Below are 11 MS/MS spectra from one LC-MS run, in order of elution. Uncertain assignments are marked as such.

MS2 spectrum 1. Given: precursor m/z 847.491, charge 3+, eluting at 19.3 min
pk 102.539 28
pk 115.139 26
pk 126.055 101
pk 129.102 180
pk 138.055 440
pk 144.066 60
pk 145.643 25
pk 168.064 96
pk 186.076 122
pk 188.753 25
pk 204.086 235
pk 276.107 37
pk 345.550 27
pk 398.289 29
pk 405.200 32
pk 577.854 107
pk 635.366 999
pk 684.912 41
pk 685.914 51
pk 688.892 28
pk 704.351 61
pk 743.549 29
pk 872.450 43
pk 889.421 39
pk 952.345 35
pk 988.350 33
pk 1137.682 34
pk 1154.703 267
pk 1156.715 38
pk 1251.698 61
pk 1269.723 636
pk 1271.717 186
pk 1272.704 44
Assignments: none
Putative IDs: unknown

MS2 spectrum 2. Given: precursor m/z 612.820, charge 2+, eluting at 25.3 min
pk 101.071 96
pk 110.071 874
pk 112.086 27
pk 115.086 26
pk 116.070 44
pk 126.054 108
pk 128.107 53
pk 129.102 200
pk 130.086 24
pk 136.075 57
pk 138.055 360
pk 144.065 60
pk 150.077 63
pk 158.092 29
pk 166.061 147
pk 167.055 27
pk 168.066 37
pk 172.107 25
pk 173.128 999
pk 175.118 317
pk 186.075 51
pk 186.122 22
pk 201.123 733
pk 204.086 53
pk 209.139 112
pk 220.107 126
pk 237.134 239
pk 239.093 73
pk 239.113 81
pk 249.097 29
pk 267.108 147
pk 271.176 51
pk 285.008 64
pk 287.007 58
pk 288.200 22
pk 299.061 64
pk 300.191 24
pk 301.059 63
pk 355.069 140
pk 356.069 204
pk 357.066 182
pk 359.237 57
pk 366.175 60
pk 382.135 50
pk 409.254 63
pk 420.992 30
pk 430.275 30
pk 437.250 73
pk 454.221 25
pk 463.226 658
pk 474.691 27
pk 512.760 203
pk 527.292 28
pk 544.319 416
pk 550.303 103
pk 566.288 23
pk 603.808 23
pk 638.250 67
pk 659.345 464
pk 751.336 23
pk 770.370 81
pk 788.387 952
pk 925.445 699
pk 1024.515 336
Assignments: 110.071 immonium H, 112.086 immonium R-NH3, 158.092 y1-NH3, 173.128 a2, 175.118 y1, 201.123 b2, 209.139 internal-VH-CO, 237.134 internal-VH, 239.113 internal-HE-CO, 249.097 internal-HE-H2O, 267.108 internal-HE, 271.176 y2-NH3, 288.200 y2, 300.191 b3, 359.237 y3, 366.175 internal-VHE, 382.135 internal-HED, 409.254 a4, 430.275 y4, 437.250 b4, 454.221 y8-H2O²⁺, 463.226 y8²⁺, 512.760 y9²⁺, 527.292 y5-NH3, 544.319 y5, 566.288 b5, 603.808 p-H2O²⁺, 659.345 y6, 770.370 y7-H2O, 788.387 y7, 925.445 y8, 1024.515 y9
Putative IDs: {"TVVHEDNAAIR": "confident, 99%"}
Elemental formula: C51H85N17O18
Explained intensity: 75%

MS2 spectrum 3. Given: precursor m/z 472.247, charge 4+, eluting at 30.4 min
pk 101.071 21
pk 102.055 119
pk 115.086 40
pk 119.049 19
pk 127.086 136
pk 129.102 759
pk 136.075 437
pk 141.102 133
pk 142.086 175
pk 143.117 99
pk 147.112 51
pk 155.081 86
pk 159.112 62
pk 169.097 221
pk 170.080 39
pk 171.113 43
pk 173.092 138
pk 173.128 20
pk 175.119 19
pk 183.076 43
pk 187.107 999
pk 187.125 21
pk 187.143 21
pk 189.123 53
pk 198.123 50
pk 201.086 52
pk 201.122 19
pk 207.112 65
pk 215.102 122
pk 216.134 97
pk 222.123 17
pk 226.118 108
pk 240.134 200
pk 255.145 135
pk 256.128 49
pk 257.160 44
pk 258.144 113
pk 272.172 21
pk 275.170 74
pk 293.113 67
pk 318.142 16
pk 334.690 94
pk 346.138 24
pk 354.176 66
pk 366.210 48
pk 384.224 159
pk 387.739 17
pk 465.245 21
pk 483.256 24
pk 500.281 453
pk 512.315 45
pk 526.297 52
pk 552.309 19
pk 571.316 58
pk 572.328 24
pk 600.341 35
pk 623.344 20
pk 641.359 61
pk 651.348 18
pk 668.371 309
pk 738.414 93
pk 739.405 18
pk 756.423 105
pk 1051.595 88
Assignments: 101.071 immonium Q, 102.055 immonium E, 129.102 y1-H2O, 136.075 immonium Y, 141.102 internal-PA-CO, 147.112 y1, 169.097 internal-PA, 173.092 internal-EA-CO, 183.076 internal-EA-H2O, 187.107 a2, 198.123 internal-PQ-CO, 201.086 internal-EA, 215.102 b2, 216.134 internal-SK, 226.118 internal-PQ, 256.128 internal-PAS, 257.160 y2-H2O, 258.144 y2-NH3, 275.170 y2, 293.113 internal-YE, 334.690 y6²⁺, 354.176 internal-PQQ, 384.224 internal-KPAS, 483.256 y4-NH3, 500.281 y4, 526.297 y10²⁺, 552.309 internal-PASKPA, 571.316 y5, 651.348 y6-NH3, 668.371 y6, 1051.595 y10
Putative IDs: {"DVEAYEKPASKPAPQQK": "probable, 90%"}
Elemental formula: C83H132N22O28
Explained intensity: 73%

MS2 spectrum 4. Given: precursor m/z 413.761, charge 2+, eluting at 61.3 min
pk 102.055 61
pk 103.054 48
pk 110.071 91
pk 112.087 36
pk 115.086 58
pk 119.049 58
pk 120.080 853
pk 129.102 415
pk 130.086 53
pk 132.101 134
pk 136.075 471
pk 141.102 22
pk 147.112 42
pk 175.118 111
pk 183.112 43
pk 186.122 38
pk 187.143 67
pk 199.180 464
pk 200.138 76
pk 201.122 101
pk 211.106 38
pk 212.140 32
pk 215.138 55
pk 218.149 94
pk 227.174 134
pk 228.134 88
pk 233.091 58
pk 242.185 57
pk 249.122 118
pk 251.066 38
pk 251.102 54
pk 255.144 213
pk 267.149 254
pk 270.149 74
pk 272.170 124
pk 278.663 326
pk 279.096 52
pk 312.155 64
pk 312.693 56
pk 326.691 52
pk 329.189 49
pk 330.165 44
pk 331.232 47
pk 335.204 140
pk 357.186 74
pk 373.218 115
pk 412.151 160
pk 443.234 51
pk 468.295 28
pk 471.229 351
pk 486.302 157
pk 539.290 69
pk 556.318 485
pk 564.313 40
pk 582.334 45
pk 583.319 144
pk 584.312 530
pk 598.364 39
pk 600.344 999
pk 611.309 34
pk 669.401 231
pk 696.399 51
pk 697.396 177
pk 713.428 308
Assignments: 112.087 immonium R-NH3, 175.118 y1, 199.180 a2, 227.174 b2, 255.144 y2-NH3, 272.170 y2, 373.218 y3, 468.295 y4-H2O, 486.302 y4, 582.334 y5-H2O, 583.319 y5-NH3, 600.344 y5, 696.399 y6-NH3, 713.428 y6
Putative IDs: {"ILNLTPR": "confident, 99%"}
Elemental formula: C37H67N11O10
Explained intensity: 31%

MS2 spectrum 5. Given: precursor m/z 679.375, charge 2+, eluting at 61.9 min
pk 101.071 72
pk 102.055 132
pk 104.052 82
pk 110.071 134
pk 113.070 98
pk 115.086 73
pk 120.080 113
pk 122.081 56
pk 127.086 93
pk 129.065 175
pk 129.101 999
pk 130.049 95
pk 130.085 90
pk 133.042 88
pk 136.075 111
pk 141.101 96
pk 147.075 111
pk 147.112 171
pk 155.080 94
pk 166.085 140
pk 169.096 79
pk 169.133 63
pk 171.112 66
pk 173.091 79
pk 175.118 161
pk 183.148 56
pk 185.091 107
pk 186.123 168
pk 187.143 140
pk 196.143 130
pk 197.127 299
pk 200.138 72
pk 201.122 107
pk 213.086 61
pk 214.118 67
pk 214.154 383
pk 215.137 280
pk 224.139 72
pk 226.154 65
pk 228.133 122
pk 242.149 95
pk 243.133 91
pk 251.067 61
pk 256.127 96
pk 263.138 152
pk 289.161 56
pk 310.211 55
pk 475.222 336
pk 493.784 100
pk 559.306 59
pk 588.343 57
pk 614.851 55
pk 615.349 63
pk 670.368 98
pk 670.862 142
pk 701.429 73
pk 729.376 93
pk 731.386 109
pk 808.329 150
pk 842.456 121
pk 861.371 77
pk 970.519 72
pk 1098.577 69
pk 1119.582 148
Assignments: 102.055 a1, 175.118 y1, 215.137 a2, 243.133 b2, 289.161 y2, 493.784 y8²⁺, 588.343 y5, 614.851 y10²⁺, 615.349 y10²⁺ isotope, 670.368 p-H2O²⁺, 670.862 p-NH3²⁺, 701.429 y6, 970.519 b8, 1098.577 y9-NH3
Putative IDs: {"ELEERLVTVNR": "probable, 95%"}
Elemental formula: C57H100N18O20
Explained intensity: 18%

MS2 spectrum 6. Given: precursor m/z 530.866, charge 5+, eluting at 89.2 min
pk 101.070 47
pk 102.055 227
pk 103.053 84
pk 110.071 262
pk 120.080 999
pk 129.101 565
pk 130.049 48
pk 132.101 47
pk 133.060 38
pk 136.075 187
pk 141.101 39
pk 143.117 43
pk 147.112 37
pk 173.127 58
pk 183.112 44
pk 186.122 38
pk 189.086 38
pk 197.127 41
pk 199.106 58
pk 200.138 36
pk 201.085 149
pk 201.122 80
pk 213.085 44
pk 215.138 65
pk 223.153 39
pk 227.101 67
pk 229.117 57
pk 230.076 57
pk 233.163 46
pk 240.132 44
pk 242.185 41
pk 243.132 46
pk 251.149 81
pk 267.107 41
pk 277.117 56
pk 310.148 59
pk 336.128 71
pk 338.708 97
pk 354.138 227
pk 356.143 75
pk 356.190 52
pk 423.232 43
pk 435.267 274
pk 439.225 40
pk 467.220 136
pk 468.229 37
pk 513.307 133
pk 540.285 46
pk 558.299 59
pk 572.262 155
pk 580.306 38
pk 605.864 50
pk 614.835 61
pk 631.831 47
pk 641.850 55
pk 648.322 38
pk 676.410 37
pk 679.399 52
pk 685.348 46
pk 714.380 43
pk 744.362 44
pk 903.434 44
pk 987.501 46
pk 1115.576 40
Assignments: 102.055 immonium E, 110.071 immonium H, 120.080 immonium F, 201.122 y2-H2O, 310.148 b3, 336.128 internal-SEH-H2O, 354.138 internal-SEH, 356.143 internal-PEE, 356.190 y3, 423.232 b4, 467.220 y4-H2O, 572.262 y5, 685.348 y6, 744.362 b14²⁺, 903.434 b9
Putative IDs: {"TAHLHSANAKTPEEVTEFLSEHIS with an M+2 precursor": "probable, 90%"}
Elemental formula: C115H178N32O40
Explained intensity: 42%

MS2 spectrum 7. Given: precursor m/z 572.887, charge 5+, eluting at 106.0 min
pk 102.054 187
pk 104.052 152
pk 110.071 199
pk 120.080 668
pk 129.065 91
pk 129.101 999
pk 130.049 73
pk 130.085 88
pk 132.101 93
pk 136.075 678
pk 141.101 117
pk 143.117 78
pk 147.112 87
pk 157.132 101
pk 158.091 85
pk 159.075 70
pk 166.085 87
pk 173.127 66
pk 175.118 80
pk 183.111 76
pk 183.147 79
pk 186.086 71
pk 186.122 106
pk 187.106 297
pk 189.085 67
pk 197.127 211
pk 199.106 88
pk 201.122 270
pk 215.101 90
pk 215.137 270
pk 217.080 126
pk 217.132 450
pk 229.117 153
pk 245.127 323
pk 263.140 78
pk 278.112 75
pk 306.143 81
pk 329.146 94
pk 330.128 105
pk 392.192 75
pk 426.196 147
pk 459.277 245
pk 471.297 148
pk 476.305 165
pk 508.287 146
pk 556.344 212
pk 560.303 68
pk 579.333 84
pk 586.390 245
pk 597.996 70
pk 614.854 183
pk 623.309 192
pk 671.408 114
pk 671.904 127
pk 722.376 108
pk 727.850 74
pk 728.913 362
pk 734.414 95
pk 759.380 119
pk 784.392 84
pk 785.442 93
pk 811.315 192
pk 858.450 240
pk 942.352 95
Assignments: 102.054 immonium E, 104.052 immonium M, 110.071 immonium H, 136.075 immonium Y, 158.091 y1-NH3, 175.118 y1, 189.085 a2, 217.080 b2, 579.333 y9²⁺, 614.854 y10²⁺, 728.913 y12²⁺, 785.442 y13²⁺, 811.315 b7, 942.352 b8
Putative IDs: {"SEVHNEDMYNAIDLATNKLERQIR with an M+1 precursor": "probable, 90%"}
Elemental formula: C120H195N37O42S
Explained intensity: 24%

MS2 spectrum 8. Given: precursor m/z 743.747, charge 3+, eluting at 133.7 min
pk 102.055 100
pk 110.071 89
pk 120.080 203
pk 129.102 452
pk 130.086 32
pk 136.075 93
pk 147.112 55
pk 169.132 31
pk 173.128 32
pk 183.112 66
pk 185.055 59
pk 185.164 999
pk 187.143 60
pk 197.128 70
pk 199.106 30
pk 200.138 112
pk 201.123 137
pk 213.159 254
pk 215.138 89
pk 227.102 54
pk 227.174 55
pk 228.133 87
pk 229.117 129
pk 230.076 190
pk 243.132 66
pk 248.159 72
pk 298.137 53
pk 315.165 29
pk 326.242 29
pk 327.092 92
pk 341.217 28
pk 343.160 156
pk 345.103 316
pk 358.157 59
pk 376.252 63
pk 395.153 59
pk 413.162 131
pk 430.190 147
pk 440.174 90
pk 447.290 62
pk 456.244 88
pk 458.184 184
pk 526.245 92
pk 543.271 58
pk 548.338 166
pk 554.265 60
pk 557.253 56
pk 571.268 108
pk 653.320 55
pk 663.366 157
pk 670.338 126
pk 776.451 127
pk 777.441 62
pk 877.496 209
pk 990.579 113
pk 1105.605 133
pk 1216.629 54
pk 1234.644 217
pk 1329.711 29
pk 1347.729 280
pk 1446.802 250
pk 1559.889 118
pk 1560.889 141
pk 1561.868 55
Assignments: 102.055 immonium E, 129.102 y1-H2O, 130.086 y1-NH3, 147.112 y1, 185.164 a2, 187.143 internal-LT-CO, 197.128 internal-LT-H2O, 200.138 internal-AK, 201.123 internal-ID-CO, 213.159 b2, 215.138 internal-LT, 227.174 internal-II, 228.133 internal-NI, 229.117 internal-ID, 230.076 internal-N(deam)N, 243.132 internal-LE, 248.159 y2, 326.242 internal-IIV, 341.217 internal-NII, 343.160 internal-N(deam)NI, 345.103 internal-DN(deam)N, 358.157 internal-LED, 376.252 y3, 447.290 y4, 456.244 internal-N(deam)NII, 458.184 internal-IDN(deam)N, 548.338 y5, 557.253 b5, 663.366 y6, 670.338 b6, 776.451 y7, 877.496 y8, 990.579 y9, 1105.605 y10, 1216.629 y11-H2O, 1234.644 y11, 1329.711 y12-H2O, 1347.729 y12, 1446.802 y13, 1559.889 y14, 1560.889 y14 isotope
Putative IDs: {"VIDN(deam)NIIVLEDLTLDTAKTK": "likely, 70%", "VIDNN(deam)IIVLEDLTLDTAKTK": "unlikely, 25%"}
Localization is not certain.

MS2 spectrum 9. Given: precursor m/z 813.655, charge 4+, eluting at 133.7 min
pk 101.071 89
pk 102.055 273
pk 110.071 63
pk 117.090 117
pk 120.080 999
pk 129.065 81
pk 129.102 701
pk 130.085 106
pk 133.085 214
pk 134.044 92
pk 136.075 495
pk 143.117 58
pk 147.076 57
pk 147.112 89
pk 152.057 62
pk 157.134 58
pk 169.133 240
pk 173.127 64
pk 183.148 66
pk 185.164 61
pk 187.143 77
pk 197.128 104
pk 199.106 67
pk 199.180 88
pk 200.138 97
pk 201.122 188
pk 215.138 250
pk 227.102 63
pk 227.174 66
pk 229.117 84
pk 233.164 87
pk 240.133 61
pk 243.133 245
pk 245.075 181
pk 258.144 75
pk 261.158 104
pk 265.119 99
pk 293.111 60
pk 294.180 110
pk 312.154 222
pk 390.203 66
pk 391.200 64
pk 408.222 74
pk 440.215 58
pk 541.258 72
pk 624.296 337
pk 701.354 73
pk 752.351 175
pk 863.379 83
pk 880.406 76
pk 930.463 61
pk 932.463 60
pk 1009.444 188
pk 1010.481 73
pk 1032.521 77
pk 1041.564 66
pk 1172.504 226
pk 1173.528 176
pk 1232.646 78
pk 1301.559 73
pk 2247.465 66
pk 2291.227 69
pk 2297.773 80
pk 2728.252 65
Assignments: 101.071 immonium Q, 102.055 a1, 120.080 immonium F, 129.065 internal-GA, 129.102 y1-H2O, 130.085 y1-NH3, 136.075 immonium Y, 147.112 y1, 169.133 internal-PV-CO, 187.143 internal-IT-CO, 197.128 internal-PV, 199.106 internal-TP, 215.138 internal-IT, 233.164 internal-FI-CO, 240.133 b2-H2O, 243.133 internal-IE, 258.144 b2, 261.158 internal-FI, 265.119 internal-EY-CO, 293.111 internal-EY, 294.180 y2, 312.154 internal-PVD, 390.203 internal-IEF, 408.222 y3, 440.215 internal-PVDGA, 624.296 y5, 752.351 y6, 863.379 y7-NH3, 880.406 y7, 1009.444 y8, 1301.559 y10
Putative IDs: {"EKKFNIEFITPVDGAFLEYEQQSENFK with an M+1 precursor": "probable, 90%"}
Elemental formula: C150H220N34O47
Explained intensity: 66%

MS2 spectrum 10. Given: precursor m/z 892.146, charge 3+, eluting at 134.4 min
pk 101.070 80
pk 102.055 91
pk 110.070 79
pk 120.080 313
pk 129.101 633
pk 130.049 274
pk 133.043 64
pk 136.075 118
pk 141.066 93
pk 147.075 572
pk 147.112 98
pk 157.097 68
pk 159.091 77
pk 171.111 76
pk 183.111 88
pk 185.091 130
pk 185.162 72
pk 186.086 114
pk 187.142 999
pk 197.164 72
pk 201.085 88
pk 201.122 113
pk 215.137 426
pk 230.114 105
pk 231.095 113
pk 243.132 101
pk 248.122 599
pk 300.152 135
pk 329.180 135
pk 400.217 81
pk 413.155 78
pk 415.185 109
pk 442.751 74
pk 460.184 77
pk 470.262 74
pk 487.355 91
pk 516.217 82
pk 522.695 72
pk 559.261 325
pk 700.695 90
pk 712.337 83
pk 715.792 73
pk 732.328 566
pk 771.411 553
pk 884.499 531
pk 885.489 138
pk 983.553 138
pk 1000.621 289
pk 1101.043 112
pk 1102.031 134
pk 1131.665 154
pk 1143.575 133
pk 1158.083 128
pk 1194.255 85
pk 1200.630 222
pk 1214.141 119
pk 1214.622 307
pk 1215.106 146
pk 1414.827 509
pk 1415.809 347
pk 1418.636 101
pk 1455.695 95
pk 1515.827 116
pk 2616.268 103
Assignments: 102.055 immonium E, 129.101 y1-H2O, 133.043 immonium C(cam), 147.112 y1, 187.142 a2, 215.137 b2, 300.152 internal-GIE, 329.180 b3, 400.217 b4, 460.184 internal-C(cam)GIE, 487.355 y4, 712.337 b7-H2O, 1000.621 y9, 1131.665 y10, 1158.083 b22²⁺, 1414.827 y13
Putative IDs: {"TLNAC(cam)GIEVAETPSVMGETLIKVLK with an M+1 precursor": "probable, 90%"}
Elemental formula: C116H201N29O38S2
Explained intensity: 33%

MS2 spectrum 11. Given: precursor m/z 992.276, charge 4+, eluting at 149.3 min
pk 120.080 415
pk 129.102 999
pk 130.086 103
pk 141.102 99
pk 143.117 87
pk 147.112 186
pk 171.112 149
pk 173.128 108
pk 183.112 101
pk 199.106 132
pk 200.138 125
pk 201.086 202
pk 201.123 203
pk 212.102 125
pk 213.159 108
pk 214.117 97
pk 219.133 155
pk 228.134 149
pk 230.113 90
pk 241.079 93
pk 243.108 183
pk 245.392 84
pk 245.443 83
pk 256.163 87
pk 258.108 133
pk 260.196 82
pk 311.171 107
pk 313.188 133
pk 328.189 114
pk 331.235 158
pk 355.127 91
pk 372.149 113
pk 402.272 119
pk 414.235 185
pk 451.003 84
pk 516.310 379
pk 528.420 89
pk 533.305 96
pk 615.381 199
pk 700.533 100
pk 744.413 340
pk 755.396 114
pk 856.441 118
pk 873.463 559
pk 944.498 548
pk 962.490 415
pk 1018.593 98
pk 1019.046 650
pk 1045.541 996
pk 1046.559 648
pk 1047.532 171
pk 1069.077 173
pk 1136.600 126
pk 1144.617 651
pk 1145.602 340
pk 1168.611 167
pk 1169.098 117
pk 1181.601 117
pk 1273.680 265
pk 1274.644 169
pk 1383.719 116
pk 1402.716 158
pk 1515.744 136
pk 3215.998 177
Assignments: 129.102 y1-H2O, 130.086 y1-NH3, 141.102 b3-H2O²⁺, 143.117 internal-VA-CO, 147.112 y1, 171.112 internal-VA, 173.128 internal-SL-CO, 183.112 internal-SL-H2O, 199.106 b4-NH3²⁺, 200.138 internal-LN-CO, 201.086 internal-AE, 201.123 internal-SL, 212.102 internal-PN, 213.159 internal-LV, 214.117 internal-NV, 228.134 internal-LN, 230.113 internal-QE-CO, 243.108 internal-NQ, 256.163 internal-AAL, 258.108 internal-QE, 260.196 y2, 311.171 internal-PNV, 331.235 y3, 372.149 internal-NQE, 402.272 y4, 414.235 b4, 516.310 y5, 615.381 y6, 744.413 y7, 755.396 b15²⁺, 856.441 y8-NH3, 873.463 y8, 944.498 y9, 962.490 b19²⁺, 1019.046 b20²⁺, 1045.541 y10, 1144.617 y11, 1168.611 b23²⁺, 1181.601 b12-H2O, 1273.680 y12, 1383.719 y13-H2O, 1515.744 y14
Putative IDs: {"GKLN(deam)GGAM(ox)RVPTPNVSLVDLVAELNQEVTAEEVNAALK with an M+2 precursor": "probable, 90%"}
Elemental formula: C170H287N47O59S
Explained intensity: 73%

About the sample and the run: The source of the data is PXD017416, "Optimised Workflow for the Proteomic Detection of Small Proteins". Source organism: Bacillus subtilis subsp. subtilis str. 168. Sample conditions: strain: 168 trp+; material: cells (intracellular proteins); extract: Lys-C digest; method: Q Exactive, HCD. Fragmentation: HCD.